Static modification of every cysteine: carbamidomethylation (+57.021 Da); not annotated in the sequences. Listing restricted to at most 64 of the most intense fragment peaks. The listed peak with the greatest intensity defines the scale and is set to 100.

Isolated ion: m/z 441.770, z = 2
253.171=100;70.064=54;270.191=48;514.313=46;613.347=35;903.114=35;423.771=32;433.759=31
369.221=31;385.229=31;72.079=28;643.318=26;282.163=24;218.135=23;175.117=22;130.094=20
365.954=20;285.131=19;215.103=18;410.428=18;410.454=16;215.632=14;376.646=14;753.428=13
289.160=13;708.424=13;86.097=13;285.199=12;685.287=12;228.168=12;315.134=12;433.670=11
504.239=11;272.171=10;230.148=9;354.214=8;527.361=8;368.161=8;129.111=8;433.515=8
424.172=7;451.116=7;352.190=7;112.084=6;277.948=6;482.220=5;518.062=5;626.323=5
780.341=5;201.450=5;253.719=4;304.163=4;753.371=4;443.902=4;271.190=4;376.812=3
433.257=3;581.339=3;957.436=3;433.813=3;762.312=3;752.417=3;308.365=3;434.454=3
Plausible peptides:
1) LRPFPPR, 95%
Modified residues: none; Elemental formula: C42H67N13O8; Matched intensity: 31%; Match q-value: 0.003; Termini: one end was not made by the enzyme; Order not shown by the fragments: P3-F4
Fragment assignments:
253.171=100 n/a;70.064=54 imm(P);270.191=48 b2;514.313=46 b4;613.347=35 y5;903.114=35 n/a;423.771=32 n/a;433.759=31 n/a
369.221=31 y3;385.229=31 y6^2+;72.079=28 n/a;643.318=26 n/a;282.163=24 n/a;218.135=23 n/a;175.117=22 y1;130.094=20 n/a
365.954=20 n/a;285.131=19 n/a;215.103=18 n/a;410.428=18 n/a;410.454=16 n/a;215.632=14 n/a;376.646=14 n/a;753.428=13 n/a
289.160=13 n/a;708.424=13 b6;86.097=13 imm(L/I);285.199=12 n/a;685.287=12 n/a;228.168=12 n/a;315.134=12 n/a;433.670=11 n/a
504.239=11 n/a;272.171=10 y2;230.148=9 n/a;354.214=8 n/a;527.361=8 n/a;368.161=8 n/a;129.111=8 n/a;433.515=8 n/a
424.172=7 n/a;451.116=7 n/a;352.190=7 n/a;112.084=6 n/a;277.948=6 n/a;482.220=5 n/a;518.062=5 n/a;626.323=5 n/a
780.341=5 n/a;201.450=5 n/a;253.719=4 n/a;304.163=4 n/a;753.371=4 n/a;443.902=4 n/a;271.190=4 n/a;376.812=3 n/a
433.257=3 precursor-17^2+;581.339=3 n/a;957.436=3 n/a;433.813=3 n/a;762.312=3 n/a;752.417=3 y6-17;308.365=3 n/a;434.454=3 n/a

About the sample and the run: The analysed material came from Haloferax mediterranei ATCC 33500. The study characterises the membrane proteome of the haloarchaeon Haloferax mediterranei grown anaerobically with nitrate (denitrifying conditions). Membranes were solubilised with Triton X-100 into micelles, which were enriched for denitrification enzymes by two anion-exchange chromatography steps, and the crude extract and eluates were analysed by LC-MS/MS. Recorded for this sample: strain: R-4 (ATCC 33500); material: membrane fraction (detergent micelles); genotype: wild type; treatment: anaerobic with 50 mM nitrate (denitrifying); time: 6 days anaerobic incubation; medium: 20% salt water with 0.5% yeast extract; extract: Triton X-100 solubilised membrane proteins; method: reversed-phase peptide LC, positive ESI QTOF, Auto MS/MS. Digestion enzyme: trypsin. Fragmentation type: CID.